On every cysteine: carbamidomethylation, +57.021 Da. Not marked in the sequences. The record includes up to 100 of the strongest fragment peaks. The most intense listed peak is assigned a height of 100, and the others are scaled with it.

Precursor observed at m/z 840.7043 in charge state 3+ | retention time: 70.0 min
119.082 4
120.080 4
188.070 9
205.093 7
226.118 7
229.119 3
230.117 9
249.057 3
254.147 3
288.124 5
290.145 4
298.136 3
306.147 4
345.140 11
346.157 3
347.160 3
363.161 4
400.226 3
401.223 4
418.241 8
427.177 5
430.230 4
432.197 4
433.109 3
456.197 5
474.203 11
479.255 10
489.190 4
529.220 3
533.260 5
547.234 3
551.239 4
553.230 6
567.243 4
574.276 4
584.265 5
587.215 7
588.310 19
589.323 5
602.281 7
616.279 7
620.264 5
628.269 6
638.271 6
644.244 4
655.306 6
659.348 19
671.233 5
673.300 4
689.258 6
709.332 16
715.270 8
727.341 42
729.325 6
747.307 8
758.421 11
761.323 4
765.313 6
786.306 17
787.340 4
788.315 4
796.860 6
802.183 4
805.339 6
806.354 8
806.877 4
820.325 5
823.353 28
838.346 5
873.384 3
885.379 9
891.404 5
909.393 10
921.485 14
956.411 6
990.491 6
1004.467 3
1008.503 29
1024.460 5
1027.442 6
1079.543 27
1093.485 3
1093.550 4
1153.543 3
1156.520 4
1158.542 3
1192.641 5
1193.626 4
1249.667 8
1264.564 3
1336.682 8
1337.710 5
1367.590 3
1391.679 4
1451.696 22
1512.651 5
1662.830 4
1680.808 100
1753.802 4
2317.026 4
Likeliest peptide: M(ox)TPQPGVPAEECGAAVAAESSTGTW
Certainty: high
Monoisotopic mass: 2519.0945 Da; Mass error: -1.3 ppm; Bond coverage: 13 of 24; Measured neutral mass: 2519.091 Da; Peptide ends: one end was not made by the enzyme; Order taken from the database: M1-Q4, P5-G6, P8-E10, C12-A15, S21-T22, T24-W25
Ion assignments:
727.341 → b7
709.332 → b7-H2O
474.203 → b4
909.393 → y9
628.269 → b6
638.271 → y6
838.346 → y8
456.197 → b4-H2O
620.264 → y6-H2O
1512.651 → b15
1024.460 → b10
551.239 → y5
1753.802 → b18
306.147 → y2
363.161 → y3
1367.590 → y14

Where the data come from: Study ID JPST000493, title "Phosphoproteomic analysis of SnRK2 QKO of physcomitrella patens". Sample details: organism: Physcomitrella patens. For digestion, trypsin was used. MS instrument: TripleTOF 5600.